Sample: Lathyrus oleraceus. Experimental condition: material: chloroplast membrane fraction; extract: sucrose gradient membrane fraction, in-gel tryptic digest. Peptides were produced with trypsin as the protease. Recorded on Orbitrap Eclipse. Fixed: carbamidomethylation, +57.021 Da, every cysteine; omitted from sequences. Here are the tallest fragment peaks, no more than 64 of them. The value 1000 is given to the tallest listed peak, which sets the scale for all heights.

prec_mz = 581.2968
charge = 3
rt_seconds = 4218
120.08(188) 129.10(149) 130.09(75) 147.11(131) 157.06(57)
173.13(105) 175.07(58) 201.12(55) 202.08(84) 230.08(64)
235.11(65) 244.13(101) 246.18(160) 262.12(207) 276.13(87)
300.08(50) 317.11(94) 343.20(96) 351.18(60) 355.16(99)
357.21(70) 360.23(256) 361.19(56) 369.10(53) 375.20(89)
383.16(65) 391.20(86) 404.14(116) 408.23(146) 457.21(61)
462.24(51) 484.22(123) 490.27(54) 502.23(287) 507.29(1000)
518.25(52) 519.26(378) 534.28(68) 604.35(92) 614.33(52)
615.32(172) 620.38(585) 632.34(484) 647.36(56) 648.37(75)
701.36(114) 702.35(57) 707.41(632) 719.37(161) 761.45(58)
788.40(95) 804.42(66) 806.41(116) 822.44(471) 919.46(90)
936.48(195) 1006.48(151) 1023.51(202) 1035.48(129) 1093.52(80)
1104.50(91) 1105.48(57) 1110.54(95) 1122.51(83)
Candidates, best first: {"KDFQLSSNDSLFNVK": 0.99}
Theoretical neutral mass: 1740.8683 Da; Precursor error: +0.2 ppm; Intensity explained: 90%; Backbone bonds with an ion: 13 of 14; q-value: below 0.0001; Protein's organism: Pisum sativum; Measured neutral mass: 1740.869 Da; Residues whose order the peaks leave open: K1-D2
Peak assignments: 120.08 F immonium; 129.10 y_1-H2O; 130.09 y_1-NH3; 147.11 y_1; 157.06 SS-H2O internal; 173.13 LS-CO internal; 175.07 SS internal; 201.12 LS internal; 202.08 SN internal; 230.08 ND internal; 244.13 b_2; 246.18 y_2; 262.12 FN internal; 276.13 FQ internal; 317.11 SND internal; 343.20 y_3-NH3; 351.18 b_6-H2O^2; 360.23 y_3; 361.19 FNV internal; 375.20 LFN internal; 391.20 b_3; 404.14 SSND internal; 462.24 SLFN internal; 490.27 y_4-NH3; 502.23 b_4-NH3; 507.29 y_4; 518.25 b_9^2; 519.26 b_4; 604.35 a_5; 614.33 b_5-H2O; 615.32 b_5-NH3; 620.38 y_5; 632.34 b_5; 701.36 b_6-H2O; 702.35 b_6-NH3; 707.41 y_6; 719.37 b_6; 788.40 b_7-H2O; 804.42 y_7-H2O; 806.41 b_7; 822.44 y_7; 919.46 y_8-NH3; 936.48 y_8; 1006.48 y_9-NH3; 1023.51 y_9; 1035.48 b_9; 1093.52 y_10-NH3; 1104.50 b_10-H2O; 1105.48 b_10-NH3; 1110.54 y_10; 1122.51 b_10